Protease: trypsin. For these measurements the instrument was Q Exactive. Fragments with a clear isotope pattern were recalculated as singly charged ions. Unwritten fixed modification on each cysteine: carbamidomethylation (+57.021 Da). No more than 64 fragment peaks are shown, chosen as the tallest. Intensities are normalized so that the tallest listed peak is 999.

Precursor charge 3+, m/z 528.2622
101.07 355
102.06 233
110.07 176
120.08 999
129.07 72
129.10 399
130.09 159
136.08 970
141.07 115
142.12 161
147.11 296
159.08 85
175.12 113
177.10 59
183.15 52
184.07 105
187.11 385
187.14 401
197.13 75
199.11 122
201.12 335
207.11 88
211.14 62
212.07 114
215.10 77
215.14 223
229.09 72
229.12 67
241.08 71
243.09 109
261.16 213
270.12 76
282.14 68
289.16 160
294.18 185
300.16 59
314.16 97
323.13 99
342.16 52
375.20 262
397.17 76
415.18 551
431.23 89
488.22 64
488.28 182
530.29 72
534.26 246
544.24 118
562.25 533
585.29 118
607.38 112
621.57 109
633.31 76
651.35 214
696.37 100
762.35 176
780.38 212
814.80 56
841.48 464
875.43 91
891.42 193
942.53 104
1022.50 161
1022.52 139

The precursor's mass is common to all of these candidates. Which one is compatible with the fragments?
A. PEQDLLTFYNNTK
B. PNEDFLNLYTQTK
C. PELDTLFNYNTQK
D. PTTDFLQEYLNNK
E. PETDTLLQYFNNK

It is D, PTTDFLQEYLNNK. The b and y ion matches total 1 for A, 1 for B, 1 for C, 10 for D and 3 for E.

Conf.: very strong, 99%
Peaks accounted for:
147.11,y1
261.16,y2
375.20,y3
488.28,y4
651.35,y5
780.38,y6
199.11,b2
300.16,b3
415.18,b4
562.25,b5
129.10,y1-H2O
130.09,y1-NH3
891.42,y7-NH3
633.31,y10-H2O++
282.14,b3-H2O
397.17,b4-H2O
544.24,b5-H2O
534.26,a5
229.09,int NN
101.07,Imm-Q
102.06,Imm-E
120.08,Imm-F
136.08,Imm-Y